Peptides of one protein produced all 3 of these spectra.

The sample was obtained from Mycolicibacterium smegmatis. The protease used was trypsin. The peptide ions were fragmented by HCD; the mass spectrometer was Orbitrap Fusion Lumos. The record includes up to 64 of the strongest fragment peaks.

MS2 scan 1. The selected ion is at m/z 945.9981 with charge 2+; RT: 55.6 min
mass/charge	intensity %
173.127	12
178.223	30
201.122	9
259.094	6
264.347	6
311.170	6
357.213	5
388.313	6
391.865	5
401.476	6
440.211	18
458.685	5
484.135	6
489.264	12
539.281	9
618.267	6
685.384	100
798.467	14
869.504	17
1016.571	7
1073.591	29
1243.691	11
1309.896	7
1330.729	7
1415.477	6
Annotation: 173.127 is a2, 201.122 is b2, 311.170 is internal PVN, 357.213 is y3-18, 440.211 is internal PVNE, 489.264 is y4, 539.281 is internal PVNEV, 685.384 is y6, 798.467 is y7, 869.504 is y8, 1016.571 is y9, 1073.591 is y10, 1243.691 is y12, 1330.729 is y13
First choice: SLSDSASGLGFAIPVNEVK
ID confidence: firm, 99%

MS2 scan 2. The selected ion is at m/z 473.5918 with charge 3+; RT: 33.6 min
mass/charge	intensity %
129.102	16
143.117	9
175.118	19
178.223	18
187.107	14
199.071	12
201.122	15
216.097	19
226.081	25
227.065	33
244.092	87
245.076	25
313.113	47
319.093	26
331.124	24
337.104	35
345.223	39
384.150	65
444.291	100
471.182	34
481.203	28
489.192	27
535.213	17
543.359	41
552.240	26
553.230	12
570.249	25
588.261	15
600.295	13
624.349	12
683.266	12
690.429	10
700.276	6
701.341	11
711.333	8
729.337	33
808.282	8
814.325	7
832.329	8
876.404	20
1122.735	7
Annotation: 175.118 is y1, 345.223 is y3, 444.291 is y4, 543.359 is y5, 600.295 is b6, 690.429 is y6, 701.341 is a7, 711.333 is b7-18, 729.337 is b7, 876.404 is b8
First choice: KVADADEFVVAVR
ID confidence: firm, 99%

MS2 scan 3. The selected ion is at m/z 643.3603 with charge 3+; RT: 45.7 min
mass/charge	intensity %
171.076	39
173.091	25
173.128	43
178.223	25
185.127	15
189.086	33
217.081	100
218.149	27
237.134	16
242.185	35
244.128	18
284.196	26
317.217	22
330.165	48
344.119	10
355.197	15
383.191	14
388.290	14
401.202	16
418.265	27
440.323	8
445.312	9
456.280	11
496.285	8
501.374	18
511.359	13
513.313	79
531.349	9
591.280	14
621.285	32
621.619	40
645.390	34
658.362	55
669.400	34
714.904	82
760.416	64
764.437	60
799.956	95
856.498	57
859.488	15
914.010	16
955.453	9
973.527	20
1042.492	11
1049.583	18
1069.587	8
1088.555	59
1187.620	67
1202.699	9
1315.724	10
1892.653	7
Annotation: 185.127 is internal LA, 189.086 is a2, 217.081 is b2, 218.149 is y2, 242.185 is internal LK, 284.196 is internal LAV, 317.217 is y3, 330.165 is b3, 383.191 is b4-18, 401.202 is b4, 418.265 is y4, 440.323 is internal VLKV, 456.280 is internal LKVD, 531.349 is y5, 645.390 is y6, 658.362 is y12(2+), 714.904 is y13(2+), 760.416 is y7, 764.437 is y14(2+), 799.956 is y15(2+), 856.498 is y16(2+), 859.488 is y8, 914.010 is y17(2+), 973.527 is y9, 1069.587 is b10, 1088.555 is y10, 1187.620 is y11, 1315.724 is y12
First choice: TDLAVLKVDNVDNLTVAK
ID confidence: firm, 99%

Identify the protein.
Trypsin (MSMEG_5070, A0R2D2).

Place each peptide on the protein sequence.
TDLAVLKVDNVDNLTVAK (272-289), SLSDSASGLGFAIPVNEVK (374-392), KVADADEFVVAVR (453-465).

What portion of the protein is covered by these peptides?
The sequence coverage is 50 of 498 residues, equal to 10%.